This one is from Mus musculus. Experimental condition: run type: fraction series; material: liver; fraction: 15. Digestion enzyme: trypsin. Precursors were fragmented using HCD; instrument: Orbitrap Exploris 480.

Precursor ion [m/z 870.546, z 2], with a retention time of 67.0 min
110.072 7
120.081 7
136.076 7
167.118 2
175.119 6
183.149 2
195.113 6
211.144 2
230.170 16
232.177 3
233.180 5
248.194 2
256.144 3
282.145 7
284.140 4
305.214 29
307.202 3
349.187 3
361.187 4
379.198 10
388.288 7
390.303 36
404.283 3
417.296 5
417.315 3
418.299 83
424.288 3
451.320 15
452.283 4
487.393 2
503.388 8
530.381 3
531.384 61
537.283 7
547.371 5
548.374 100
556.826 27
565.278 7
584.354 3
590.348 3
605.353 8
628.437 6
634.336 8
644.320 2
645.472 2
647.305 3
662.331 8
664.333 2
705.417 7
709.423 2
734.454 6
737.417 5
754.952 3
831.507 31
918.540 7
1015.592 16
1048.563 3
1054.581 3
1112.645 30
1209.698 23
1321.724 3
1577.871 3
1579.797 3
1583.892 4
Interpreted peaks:
| m/z | ion |
|---|---|
| 451.320 | y(1)+ +K[TMTpro] |
| 548.374 | y(2)+ +P |
| 734.454 | y(3)+ +W |
| 831.507 | y(4)+ +P |
| 918.540 | y(5)+ +S |
| 1015.592 | y(6)+ +P |
| 1112.645 | y(7)+ +P |
| 556.826 | y(7)++ |
| 1209.698 | y(8)+ +P |
| 605.353 | y(8)++ |
| 418.299 | b(1)+ +[TMTpro]-I |
| 531.384 | b(2)+ +L |
| 628.437 | b(3)+ +P |
| 390.303 | a(1)+ |
| 503.388 | a(2)+ |
| 167.118 | int PP-CO |
| 183.149 | int LP-CO |
| 195.113 | int PP |
| 211.144 | int LP |
| 256.144 | int PW-CO |
| 282.145 | int PPS |
| 284.140 | int PW |
| 379.198 | int PPPS |
| 565.278 | int PPSPW |
| 662.331 | int PPPSPW |
| 305.214 | whole tag |
Peptide call: [TMTpro]-ILPPPSPWPK[TMTpro], probability 99%
Theoretical neutral mass: 1739.0631 Da | Matched intensity: 77% | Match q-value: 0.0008 | Order taken from the database: none